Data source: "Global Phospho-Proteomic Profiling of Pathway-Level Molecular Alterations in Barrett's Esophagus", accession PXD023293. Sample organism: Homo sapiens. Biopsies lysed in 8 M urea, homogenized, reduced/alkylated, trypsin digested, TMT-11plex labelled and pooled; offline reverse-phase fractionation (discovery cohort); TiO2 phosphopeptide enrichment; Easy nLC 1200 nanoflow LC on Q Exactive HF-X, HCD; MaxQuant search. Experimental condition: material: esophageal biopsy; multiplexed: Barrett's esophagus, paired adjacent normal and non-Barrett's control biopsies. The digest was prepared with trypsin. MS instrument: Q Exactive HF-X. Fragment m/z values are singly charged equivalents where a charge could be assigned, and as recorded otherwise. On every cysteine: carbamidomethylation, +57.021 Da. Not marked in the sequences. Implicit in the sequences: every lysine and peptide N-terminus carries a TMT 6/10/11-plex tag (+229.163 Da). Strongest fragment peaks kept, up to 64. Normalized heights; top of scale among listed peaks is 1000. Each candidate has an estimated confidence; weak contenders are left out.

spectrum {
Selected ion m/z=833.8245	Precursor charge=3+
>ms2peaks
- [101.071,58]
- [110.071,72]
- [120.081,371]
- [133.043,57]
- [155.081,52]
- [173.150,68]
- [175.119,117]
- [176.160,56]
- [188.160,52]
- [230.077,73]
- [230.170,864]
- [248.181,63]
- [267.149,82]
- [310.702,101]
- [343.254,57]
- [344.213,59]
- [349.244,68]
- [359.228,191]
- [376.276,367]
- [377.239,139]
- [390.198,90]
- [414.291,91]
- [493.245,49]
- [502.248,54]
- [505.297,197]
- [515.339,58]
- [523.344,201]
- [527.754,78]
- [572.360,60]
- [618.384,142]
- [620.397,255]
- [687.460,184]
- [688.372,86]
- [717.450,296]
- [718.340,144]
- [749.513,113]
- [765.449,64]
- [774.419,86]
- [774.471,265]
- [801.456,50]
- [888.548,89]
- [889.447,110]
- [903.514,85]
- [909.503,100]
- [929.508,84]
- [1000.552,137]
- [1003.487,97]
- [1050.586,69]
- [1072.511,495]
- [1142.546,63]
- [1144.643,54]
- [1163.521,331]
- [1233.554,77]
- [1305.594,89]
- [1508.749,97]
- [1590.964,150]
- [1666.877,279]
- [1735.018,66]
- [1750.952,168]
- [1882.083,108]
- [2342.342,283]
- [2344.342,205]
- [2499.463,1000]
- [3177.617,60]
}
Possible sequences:
* FQLFGSPSGQKDLLFK: secure, 99%
Elemental formula: C110[13C]12H190N23[15N]3O29; Calculated mass: 2498.4506 Da; Precursor error: +0.4 ppm; Explained intensity: 42%; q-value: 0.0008; Protein: Lactotransferrin (LTF, P02788); Protein's organism: Homo sapiens; Precursor neutral mass: 2498.452 Da; Stretches of unproven order: G5-S6, P7-D12
Marked peaks:
376.276	y1
523.344	y2
749.513	y4
1590.964	y10
1735.018	y12
1882.083	y13
377.239	b1
505.297	b2
618.384	b3
765.449	b4
909.503	b6
1750.952	b12
349.244	a1
2499.463	parent
101.071	imm(Q)
120.081	imm(F)
230.170	cleaved tag